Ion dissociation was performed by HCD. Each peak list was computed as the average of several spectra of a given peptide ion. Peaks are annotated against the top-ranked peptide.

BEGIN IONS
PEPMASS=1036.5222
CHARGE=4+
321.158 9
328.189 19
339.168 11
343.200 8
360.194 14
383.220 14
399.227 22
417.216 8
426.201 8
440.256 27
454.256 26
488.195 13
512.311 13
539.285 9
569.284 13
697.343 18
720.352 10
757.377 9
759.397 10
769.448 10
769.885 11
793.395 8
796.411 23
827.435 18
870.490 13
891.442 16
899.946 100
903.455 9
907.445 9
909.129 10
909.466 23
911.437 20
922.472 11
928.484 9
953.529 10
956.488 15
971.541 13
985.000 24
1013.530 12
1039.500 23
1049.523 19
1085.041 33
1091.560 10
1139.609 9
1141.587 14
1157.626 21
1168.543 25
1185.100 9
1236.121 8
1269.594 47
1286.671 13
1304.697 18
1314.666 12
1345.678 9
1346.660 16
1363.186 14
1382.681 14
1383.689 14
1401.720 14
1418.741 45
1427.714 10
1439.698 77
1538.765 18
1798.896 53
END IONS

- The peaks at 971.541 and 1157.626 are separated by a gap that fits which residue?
  The spacing comes out at 186.085. That corresponds to tryptophan (W), residue mass 186.079.

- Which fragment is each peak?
  899.946 = y16++, 1439.698 = y13+, 1798.896 = y16+, 1269.594 = y11+, 1418.741 = b12+, 1085.041 = y20++, 454.256 = y4+, 1168.543 = y10+, 985.000 = y18++, 1039.500 = y9+, 909.466 = y26+++ iso1, 796.411 = y7+, 399.227 = b4+, 1157.626 = b10+, 911.437 = y8+, 328.189 = b3+, 1049.523 = y19++, 1538.765 = y14+, 697.343 = y6+, 1304.697 = b11+, 956.488 = y17++, 360.194 = internal PYV, 383.220 = y3+, 1401.720 = b12-NH3+, 1363.186 = y26++, 1141.587 = y21++, 1383.689 = y12+ iso1, 1382.681 = y12+, 971.541 = b9+, 569.284 = y5+, 512.311 = b5+, 1314.666 = y25++, 769.885 = y14++, 922.472 = b17-H2O++, 769.448 = b7+, 909.129 = y26+++, 720.352 = y13++, 953.529 = b9-H2O+, 1185.100 = y22++, 1139.609 = b10-H2O+, 417.216 = internal PYVG

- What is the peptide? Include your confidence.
  DLVALKETTWFNPGTTSLAEGLPYVGLTEQDVQDAHAR
Match confidence: 99%

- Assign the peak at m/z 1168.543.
  The peak at m/z 1168.543 comes from y10+, that is, the last 10 residues (EQDVQDAHAR), charge 1+.